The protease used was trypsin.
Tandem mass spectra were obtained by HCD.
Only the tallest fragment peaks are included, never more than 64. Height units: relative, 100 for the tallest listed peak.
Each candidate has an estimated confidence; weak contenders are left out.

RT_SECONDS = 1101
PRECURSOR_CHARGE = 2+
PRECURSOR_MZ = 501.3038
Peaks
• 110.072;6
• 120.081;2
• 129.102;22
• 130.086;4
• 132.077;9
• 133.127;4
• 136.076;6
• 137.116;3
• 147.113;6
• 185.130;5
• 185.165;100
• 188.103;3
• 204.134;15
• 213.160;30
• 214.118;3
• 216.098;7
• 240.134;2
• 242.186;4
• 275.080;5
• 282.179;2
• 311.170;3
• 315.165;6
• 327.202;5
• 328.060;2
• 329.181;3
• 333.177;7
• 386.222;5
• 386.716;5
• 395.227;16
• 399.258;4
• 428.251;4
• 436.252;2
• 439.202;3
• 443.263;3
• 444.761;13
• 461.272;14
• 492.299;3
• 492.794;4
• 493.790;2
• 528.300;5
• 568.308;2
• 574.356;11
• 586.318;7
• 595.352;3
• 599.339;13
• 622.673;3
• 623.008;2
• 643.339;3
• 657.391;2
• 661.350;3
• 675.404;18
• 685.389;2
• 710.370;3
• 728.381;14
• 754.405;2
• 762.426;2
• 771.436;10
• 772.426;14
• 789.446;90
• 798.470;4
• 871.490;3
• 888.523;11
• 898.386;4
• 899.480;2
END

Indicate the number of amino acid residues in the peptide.
Peptide length = 9 residues.

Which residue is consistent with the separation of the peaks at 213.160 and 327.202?
The gap is 114.042, which matches asparagine (N), residue mass 114.043.

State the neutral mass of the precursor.
1000.593 Da, which is the difference m/z − 1.00728 multiplied by 2.

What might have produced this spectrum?
LVNTLKEGK - almost certain

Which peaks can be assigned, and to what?
129.10 -> y1-H2O+ | 130.09 -> y1-NH3+ | 147.11 -> y1+ | 185.17 -> a2+ | 188.10 -> internal-NT-CO | 204.13 -> y2+ | 213.16 -> b2+ | 214.12 -> internal-VN | 216.10 -> internal-NT | 242.19 -> internal-LK | 311.17 -> internal-NTL-H2O | 315.17 -> y3-H2O+ | 327.20 -> b3+ | 329.18 -> internal-NTL | 333.18 -> y3+ | 386.22 -> y7-H2O++ | 386.72 -> y7-NH3++ | 395.23 -> y7++ | 428.25 -> b4+ | 436.25 -> y8-NH3++ | 443.26 -> y4-H2O+ | 444.76 -> y8++ | 461.27 -> y4+ | 492.30 -> prec-H2O++ | 492.79 -> prec-NH3++ | 574.36 -> y5+ | 657.39 -> y6-H2O+ | 675.40 -> y6+ | 771.44 -> y7-H2O+ | 772.43 -> y7-NH3+ | 789.45 -> y7+ | 798.47 -> b7+ | 871.49 -> y8-NH3+ | 888.52 -> y8+

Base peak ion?
m/z 185.165 is due to a2+, that is, the first 2 residues (LV), charge 1+, minus CO.

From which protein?
Tyrosine-protein kinase JAK1 (JAK1, P23458), residues 1104 to 1112.